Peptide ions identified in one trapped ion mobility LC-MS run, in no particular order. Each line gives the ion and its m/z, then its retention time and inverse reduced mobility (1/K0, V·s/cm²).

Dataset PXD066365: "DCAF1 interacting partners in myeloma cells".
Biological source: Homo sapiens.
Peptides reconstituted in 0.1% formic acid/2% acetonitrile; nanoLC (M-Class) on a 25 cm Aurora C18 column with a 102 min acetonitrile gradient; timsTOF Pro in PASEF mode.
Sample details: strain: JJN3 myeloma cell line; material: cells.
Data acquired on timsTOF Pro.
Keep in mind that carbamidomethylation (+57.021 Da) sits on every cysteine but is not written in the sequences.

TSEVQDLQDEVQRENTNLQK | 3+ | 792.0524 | 72.0 min | 0.889
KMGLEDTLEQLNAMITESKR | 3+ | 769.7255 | 101.2 min | 0.987
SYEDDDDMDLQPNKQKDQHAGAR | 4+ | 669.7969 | 40.3 min | 0.858
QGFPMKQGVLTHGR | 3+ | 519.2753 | 44.6 min | 0.811
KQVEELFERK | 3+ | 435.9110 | 39.4 min | 0.732
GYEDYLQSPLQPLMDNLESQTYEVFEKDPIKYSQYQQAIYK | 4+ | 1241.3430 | 113.8 min | 1.050
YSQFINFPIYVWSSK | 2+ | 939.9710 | 107.9 min | 1.136
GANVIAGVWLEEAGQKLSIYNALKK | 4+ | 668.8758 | 103.4 min | 0.934
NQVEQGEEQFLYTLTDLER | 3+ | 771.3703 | 107.5 min | 1.004
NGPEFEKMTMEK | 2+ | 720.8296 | 50.5 min | 0.967
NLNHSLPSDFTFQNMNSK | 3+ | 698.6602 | 76.1 min | 0.849
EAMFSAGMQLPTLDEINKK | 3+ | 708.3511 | 93.9 min | 0.875
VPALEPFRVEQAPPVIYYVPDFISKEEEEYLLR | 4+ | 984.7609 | 113.7 min | 0.992
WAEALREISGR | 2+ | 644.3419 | 64.0 min | 0.941
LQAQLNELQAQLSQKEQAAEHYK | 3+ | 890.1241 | 81.7 min | 1.081
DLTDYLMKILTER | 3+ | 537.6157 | 113.0 min | 0.837
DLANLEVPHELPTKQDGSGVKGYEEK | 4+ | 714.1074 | 70.7 min | 0.954